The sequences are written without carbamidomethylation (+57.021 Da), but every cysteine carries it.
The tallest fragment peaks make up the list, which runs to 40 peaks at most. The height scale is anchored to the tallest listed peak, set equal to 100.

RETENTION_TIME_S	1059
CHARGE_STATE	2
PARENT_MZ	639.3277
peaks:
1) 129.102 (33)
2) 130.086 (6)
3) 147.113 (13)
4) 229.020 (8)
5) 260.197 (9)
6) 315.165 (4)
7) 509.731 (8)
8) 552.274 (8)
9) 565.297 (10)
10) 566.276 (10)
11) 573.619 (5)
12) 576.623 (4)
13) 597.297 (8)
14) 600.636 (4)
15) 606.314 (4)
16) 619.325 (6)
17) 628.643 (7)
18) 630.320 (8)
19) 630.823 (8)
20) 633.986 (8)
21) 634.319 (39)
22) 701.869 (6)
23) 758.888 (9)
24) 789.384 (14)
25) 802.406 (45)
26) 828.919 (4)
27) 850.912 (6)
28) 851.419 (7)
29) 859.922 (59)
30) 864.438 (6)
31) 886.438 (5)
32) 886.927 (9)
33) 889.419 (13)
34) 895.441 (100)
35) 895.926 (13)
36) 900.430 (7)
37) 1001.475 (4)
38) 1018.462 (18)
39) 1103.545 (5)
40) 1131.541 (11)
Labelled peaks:
  147.11 y1+
  260.20 y2+
  889.42 b7+
  1018.46 b8+
  509.73 b8++
  1131.54 b9+
  566.28 b9++
  129.10 y1-H2O+
  130.09 y1-NH3+
  1103.55 a9+
  630.32 parent-H2O++
  630.82 parent-H2O++ isotope
Rank 1: KKDRDMDELK
Reliability: 0.90
PTMs: none
Chemical formula: C52H92N16O19S
Precursor mass error: -2.9 ppm
Intensity explained: 26%
Backbone bonds with an ion: 3 of 9
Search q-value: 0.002
Protein's organism: Homo sapiens

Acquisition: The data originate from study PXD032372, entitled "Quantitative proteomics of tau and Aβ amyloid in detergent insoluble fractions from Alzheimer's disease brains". Species sampled: Homo sapiens. The sample: material: frontal cortex; clinical group: Alzheimer's disease. Protease used: Lys-N. These are HCD spectra acquired on Orbitrap Eclipse.